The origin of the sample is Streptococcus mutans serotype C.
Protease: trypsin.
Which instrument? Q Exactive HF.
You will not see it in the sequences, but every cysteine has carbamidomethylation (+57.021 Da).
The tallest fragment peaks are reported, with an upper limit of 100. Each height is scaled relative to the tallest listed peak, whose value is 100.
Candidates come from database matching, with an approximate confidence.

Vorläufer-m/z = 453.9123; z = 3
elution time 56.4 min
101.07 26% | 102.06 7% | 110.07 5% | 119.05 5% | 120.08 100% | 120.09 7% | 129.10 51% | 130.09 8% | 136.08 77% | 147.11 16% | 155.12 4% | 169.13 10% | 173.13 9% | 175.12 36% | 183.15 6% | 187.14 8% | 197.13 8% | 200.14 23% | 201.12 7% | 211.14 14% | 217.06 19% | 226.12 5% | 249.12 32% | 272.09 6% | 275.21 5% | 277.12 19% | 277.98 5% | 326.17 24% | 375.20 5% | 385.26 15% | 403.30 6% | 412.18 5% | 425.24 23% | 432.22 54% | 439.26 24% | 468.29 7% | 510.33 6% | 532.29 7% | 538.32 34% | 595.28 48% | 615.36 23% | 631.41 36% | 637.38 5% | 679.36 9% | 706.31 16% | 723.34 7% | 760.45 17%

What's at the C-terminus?
Arginine, R.

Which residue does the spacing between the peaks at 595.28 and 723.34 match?
Difference 128.06, in line with glutamine (Q) (residue mass 128.06).

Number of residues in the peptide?
Residues: 12.

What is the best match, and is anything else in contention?
LPVEVVQYGAER
Reliability: 99%

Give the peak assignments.
101.07	imm(Q)
102.06	imm(E)
136.08	imm(Y)
175.12	y(1)
183.15	a(2)
211.14	b(2)
326.17	internal PVE
375.20	y(3)
425.24	internal PVEV
432.22	y(4)
439.26	b(4)
510.33	a(5)
538.32	b(5)
595.28	y(5)
637.38	b(6)
706.31	y(6)-NH3
723.34	y(6)

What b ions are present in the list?
b2, b4, b5 and b6.

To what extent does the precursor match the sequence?
The error is -3.2 ppm, given a calculated m/z of 453.9137.

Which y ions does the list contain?
y1, y3, y4, y5 and y6.